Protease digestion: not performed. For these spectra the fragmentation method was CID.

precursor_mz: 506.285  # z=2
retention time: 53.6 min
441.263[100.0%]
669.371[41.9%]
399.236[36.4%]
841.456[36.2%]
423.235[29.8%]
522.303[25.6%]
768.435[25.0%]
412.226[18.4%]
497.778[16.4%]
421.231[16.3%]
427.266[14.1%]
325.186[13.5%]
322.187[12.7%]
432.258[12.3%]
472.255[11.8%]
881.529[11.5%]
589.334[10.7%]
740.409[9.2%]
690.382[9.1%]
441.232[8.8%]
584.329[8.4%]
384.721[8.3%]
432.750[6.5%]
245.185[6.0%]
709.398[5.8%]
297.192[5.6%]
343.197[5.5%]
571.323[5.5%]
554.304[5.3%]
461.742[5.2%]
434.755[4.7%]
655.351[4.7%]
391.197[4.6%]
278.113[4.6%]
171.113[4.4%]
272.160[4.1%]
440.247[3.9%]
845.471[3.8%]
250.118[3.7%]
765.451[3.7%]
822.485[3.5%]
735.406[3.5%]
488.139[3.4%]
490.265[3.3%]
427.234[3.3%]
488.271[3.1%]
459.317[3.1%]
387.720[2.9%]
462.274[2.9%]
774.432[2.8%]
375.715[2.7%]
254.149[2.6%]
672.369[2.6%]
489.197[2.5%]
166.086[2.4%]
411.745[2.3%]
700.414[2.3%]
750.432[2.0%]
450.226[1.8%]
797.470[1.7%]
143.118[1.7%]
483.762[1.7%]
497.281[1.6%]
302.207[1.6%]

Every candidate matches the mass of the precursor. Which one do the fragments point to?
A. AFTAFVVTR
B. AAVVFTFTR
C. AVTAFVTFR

Answer: C
Number of matched b and y ions: 1 for A, 2 for B and 13 for C.

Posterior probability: 0.99
Ions assigned:
143.118	a2
171.113	b2
254.149	b3-H2O
272.160	b3
322.187	y2
325.186	b4-H2O
343.197	b4
412.226	y7-H2O++
421.231	y7++
423.235	y3
462.274	a5
472.255	b5-H2O
490.265	b5
497.281	precursor-H2O++
522.303	y4
571.323	b6-H2O
589.334	b6
669.371	y5
672.369	b7-H2O
690.382	b7
740.409	y6
841.456	y7
Apparently also in the isolation window: NPRSVTLLI (2+, m/z 506.81): y2 245.185, y4 459.317, b5 554.304, b6 655.351, b7 768.435